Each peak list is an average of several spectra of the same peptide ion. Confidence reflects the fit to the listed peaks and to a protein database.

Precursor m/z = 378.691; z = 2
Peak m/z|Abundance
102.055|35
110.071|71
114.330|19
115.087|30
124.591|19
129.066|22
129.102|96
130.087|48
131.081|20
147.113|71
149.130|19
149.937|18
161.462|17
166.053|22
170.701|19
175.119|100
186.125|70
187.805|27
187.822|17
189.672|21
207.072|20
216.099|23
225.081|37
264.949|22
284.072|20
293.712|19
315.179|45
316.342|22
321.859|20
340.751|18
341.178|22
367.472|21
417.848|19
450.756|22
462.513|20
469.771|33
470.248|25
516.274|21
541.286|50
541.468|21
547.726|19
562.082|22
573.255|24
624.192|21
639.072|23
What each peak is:
imm. H	110.071
y1	175.119
b2	216.099
y3-H2O	315.179
y4	470.248
y5	541.286
Best candidate: TNAHSAR
Estimated probability: 98%
Also possible: none
Matched intensity: 23%
Backbone bonds with an ion: 3 of 6
Protein match: Glucose-6-phosphate isomerase (pgi, P0A6T1)
Protein positions: 217-223
Taxon: Escherichia coli
Order taken from the database: T1-N2, H4-A6

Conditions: This sample is of Escherichia coli origin. Fragment ions were generated by HCD.